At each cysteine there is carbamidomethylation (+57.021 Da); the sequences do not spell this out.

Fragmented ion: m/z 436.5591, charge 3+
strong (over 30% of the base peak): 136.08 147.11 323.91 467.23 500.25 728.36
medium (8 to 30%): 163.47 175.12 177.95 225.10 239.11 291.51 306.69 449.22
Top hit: HTDLIEVSHEK
Posterior probability: 0.99
Formula: C56H90N16O20
Monoisotopic mass: 1306.6517 Da
Order not fixed by the main ion series: H1-T2, D3-L4, E6-V7, S8-E10
Peak annotations:
467.23 b4+
147.11 y1+
728.36 y6+
500.25 y4+
225.10 int. SH
239.11 b2+

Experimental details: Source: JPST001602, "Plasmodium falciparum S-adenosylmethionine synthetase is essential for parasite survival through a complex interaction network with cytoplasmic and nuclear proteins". Sample conditions: organism: Plasmodium falciparum; strain: NF54; extract: streptavidin pull-down of biotinylated proteins; method: nanoLC-MS/MS Orbitrap Exploris 480 DDA positive mode. Cleaved with trypsin. Fragmented by HCD.